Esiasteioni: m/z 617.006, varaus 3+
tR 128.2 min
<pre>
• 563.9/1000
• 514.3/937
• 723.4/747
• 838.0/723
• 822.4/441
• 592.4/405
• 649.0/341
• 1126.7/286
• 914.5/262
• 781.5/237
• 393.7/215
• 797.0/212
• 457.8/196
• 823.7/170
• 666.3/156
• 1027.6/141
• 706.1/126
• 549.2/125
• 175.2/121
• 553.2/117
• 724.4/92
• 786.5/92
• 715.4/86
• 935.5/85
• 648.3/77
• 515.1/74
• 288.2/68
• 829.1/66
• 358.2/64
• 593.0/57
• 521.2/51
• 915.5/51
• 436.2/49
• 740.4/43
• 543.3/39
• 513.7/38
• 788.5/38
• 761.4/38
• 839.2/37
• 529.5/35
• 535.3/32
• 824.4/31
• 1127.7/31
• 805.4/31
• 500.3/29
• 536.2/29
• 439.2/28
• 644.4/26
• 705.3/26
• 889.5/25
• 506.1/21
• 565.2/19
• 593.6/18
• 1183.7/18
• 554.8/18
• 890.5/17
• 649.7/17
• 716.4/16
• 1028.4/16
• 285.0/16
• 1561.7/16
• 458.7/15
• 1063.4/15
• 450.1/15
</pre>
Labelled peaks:
ion	m/z
y1	175.2
y2	288.2
b5++	358.2
b6++	393.7
y3	439.2
b7++	457.8
b8++	514.3
b3	529.5
y4-H2O	535.3
y4	553.2
b9++	563.9
b10++	592.4
b4	644.4
y5-H2O	648.3
b11++	649.0
y5	666.3
y6-H2O	705.3
b12++	706.1
b5	715.4
b5 M+1	716.4
y6	723.4
y6 M+1	724.4
b13++	781.5
b6	786.5
y7-NH3	805.4
y7	822.4
b14-H2O++	829.1
b14++	838.0
b7	914.5
b7 M+1	915.5
y8	935.5
b8	1027.6
b9	1126.7
b9 M+1	1127.7
b10	1183.7
b13	1561.7
Putative IDs:
1. [+229.1629]-SVLDAAQIVGLNC[+47.9847]LR, probability 90%
PTMs: a TMT 6/10/11-plex tag on the N-terminus and trioxidation on C13
Chemical formula: C75[13C]4H138N21[15N]O26S
Calculated monoisotopic mass: 1847.9978 Da
Cleavages seen: 12 of 14
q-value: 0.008
Protein match: Heat shock protein 105 kDa (HSPH1, Q92598)
Protein's organism: Homo sapiens
Precursor neutral mass: 1847.996 Da

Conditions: Sample: Homo sapiens. Conditions of this sample: fraction: 17. Peptides were generated by digestion with trypsin. The instrument in this experiment was Orbitrap Fusion Lumos; ions were fragmented by CID. Expect fragment mass errors of up to 0.5 m/z.